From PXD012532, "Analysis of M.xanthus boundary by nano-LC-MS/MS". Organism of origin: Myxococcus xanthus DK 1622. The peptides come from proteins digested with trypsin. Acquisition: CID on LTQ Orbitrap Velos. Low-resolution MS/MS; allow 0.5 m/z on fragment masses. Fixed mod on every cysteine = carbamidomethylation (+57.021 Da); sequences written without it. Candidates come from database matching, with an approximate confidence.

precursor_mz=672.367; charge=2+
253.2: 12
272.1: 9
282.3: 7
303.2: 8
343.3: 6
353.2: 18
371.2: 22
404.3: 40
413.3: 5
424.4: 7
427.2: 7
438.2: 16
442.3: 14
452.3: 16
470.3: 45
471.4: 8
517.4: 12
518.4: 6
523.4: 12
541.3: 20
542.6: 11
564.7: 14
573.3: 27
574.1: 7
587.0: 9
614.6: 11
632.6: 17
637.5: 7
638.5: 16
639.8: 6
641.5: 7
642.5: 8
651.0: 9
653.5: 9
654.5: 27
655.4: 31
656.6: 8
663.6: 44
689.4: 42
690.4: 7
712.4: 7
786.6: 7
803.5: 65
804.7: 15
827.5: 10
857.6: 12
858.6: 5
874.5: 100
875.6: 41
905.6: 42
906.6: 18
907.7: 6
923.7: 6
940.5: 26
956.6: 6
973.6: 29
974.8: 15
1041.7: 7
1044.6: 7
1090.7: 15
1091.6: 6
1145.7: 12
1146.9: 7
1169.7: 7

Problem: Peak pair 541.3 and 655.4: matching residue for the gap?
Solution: Taking the difference yields 114.1, in agreement with asparagine (N), residue mass 114.0.

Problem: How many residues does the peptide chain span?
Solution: 13 residues long.

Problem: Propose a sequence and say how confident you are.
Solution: VVTAVANGDLTQR (secure)

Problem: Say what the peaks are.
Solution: 874.5 -> y8 | 803.5 -> y7 | 470.3 -> b5 | 663.6 -> p-H2O(2+) | 689.4 -> y6 | 875.6 -> y8+i | 404.3 -> y3 | 655.4 -> b7 | 973.6 -> y9 | 573.3 -> y11(2+) | 940.5 -> b10 | 371.2 -> b4 | 541.3 -> b6 | 353.2 -> b4-H2O | 452.3 -> b5-H2O | 638.5 -> b7-NH3 | 804.7 -> y7+i | 442.3 -> a5 | 523.4 -> b6-H2O | 517.4 -> y4 | 1145.7 -> y11 | 827.5 -> b9 | 272.1 -> a3 | 471.4 -> b5+i | 303.2 -> y2 | 1041.7 -> b11 | 282.3 -> b3-H2O | 637.5 -> b7-H2O | 1044.6 -> y10 | 690.4 -> y6+i | 712.4 -> b8 | 1169.7 -> b12 | 956.6 -> y9-NH3 | 923.7 -> b10-NH3 | 343.3 -> a4

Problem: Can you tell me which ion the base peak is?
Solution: Identity of m/z 874.5: y8 - the last 8 residues (ANGDLTQR), charge 1+.

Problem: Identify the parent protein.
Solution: histidine kinase (MXAN_6735, Q1CXM1), residues 659 to 671.

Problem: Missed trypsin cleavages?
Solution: No.

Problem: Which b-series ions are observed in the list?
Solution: b4, b5, b6, b7, b8, b9, b10, b11 and b12.